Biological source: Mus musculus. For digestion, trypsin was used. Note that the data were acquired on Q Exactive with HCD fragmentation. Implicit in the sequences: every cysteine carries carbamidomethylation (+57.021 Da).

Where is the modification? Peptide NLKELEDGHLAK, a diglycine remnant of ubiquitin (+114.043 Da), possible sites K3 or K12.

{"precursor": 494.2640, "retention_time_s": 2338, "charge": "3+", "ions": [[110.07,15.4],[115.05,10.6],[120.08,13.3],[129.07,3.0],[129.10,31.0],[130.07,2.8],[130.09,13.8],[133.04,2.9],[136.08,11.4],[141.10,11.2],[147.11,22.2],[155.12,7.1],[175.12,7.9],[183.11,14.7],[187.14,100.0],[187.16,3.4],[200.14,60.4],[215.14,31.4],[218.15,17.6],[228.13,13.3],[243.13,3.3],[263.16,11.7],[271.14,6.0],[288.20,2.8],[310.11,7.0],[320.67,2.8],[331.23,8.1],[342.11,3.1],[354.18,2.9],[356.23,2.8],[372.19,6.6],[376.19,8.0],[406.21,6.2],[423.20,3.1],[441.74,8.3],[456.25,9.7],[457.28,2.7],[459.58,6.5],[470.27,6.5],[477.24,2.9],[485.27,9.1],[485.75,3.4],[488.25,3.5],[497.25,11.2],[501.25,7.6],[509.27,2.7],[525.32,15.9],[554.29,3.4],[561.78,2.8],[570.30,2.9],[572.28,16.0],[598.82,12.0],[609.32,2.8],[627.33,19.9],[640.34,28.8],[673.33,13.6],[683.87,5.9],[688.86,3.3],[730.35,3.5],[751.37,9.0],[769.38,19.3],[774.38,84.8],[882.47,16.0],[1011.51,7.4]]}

Evidence: y1 at 147.11, y6 at 640.34 and y7 at 769.38. Fits K3. Does not fit K12. It is on K3, making the peptide NLK(gg)ELEDGHLAK.

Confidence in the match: 0.99
Peak labels: 147.11 (y1); 218.15 (y2); 331.23 (y3); 525.32 (y5); 263.16 (y5++); 640.34 (y6); 320.67 (y6++); 769.38 (y7); 882.47 (y8); 441.74 (y8++); 1011.51 (y9); 627.33 (y10++); 683.87 (y11++); 456.25 (y11+++); 228.13 (b2); 470.27 (b3); 129.10 (y1-H2O); 130.09 (y1-NH3); 751.37 (y7-H2O); 376.19 (y7-H2O++); 497.25 (y9-H2O++); 200.14 (a2); 310.11 (int. DGH); 423.20 (int. DGHL); 485.27 (int. LK(gg)E); 110.07 (imm H)